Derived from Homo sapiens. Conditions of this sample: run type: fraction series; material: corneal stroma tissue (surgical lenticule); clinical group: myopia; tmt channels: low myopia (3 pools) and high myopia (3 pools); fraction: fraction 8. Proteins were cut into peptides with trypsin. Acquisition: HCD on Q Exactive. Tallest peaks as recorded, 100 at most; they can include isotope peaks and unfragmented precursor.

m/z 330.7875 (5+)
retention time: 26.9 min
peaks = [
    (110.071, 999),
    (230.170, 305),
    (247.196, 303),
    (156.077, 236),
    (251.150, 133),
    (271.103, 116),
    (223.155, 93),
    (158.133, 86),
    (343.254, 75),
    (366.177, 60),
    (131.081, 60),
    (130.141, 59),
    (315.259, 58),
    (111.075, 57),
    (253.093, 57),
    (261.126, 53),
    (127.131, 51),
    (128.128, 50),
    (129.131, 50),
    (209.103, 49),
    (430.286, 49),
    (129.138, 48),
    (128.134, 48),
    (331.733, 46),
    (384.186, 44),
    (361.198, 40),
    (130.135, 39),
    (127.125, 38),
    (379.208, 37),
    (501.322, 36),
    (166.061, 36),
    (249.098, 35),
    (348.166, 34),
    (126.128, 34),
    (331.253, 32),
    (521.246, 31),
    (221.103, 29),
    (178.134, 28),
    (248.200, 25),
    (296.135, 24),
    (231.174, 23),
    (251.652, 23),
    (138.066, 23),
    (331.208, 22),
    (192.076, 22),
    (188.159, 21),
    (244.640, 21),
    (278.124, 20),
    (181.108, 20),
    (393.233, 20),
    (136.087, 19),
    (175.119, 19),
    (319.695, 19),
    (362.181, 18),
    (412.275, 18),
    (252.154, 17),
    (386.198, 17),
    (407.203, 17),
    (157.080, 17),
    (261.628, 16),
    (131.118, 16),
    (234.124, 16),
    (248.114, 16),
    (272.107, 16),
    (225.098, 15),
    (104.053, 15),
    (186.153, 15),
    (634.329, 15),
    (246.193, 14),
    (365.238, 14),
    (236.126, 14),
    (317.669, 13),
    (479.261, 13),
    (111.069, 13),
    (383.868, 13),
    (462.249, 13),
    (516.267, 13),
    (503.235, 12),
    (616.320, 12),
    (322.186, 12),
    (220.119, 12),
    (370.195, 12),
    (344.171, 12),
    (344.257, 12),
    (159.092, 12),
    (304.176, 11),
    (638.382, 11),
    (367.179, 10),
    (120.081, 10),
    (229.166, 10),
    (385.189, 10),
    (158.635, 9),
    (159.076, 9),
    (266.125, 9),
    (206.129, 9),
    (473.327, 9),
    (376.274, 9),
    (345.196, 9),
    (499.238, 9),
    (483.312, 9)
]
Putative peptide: [TMT6plex]-ISAHLQHLHLDH
Match probability: 99%
Modifications: a TMT 6/10/11-plex tag on the N-terminus | Mass error: +0.6 ppm | Explained intensity: 74% | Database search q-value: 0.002 | Source protein: Keratocan (KERA, O60938) | Residues: 280-291 | Taxon: Homo sapiens | Precursor neutral mass: 1648.901 Da | Termini: one end was not made by the enzyme | Stretches of unproven order: L5-Q6
Identified fragments:
- 110.071: H immonium
- 111.075: H immonium M+1
- 126.128: reporter
- 127.125: reporter
- 127.131: reporter
- 128.128: reporter
- 128.134: reporter
- 129.131: reporter
- 129.138: reporter
- 130.135: reporter
- 130.141: reporter
- 131.081: internal SA-CO
- 138.066: y1-H2O
- 156.077: y1
- 157.080: y1 M+1
- 159.076: internal SA
- 181.108: internal AH-CO
- 209.103: internal AH
- 223.155: internal HL-CO
- 230.170: whole tag
- 231.174: whole tag M+1
- 251.150: internal HL
- 252.154: internal HL M+1
- 253.093: y2-H2O
- 261.126: y4++
- 261.628: y4++ M+1
- 266.125: internal QH
- 271.103: y2
- 272.107: y2 M+1
- 278.124: internal SAH-H2O
- 296.135: internal SAH
- 315.259: a1
- 317.669: y5++
- 319.695: b4++
- 322.186: internal AHL
- 343.254: b1
- 344.257: b1 M+1
- 366.177: y3-H2O
- 367.179: y3-H2O M+1
- 379.208: internal HLQ
- 383.868: y9+++
- 384.186: y3
- 385.189: y3 M+1
- 386.198: y6++
- 412.275: b2-H2O
- 430.286: b2
- 473.327: a3
- 479.261: internal LHLD
- 483.312: b3-H2O
- 501.322: b3
- 503.235: y4-H2O
- 516.267: internal HLQH
- 521.246: y4
- 616.320: y5-H2O
- 634.329: y5
- 638.382: b4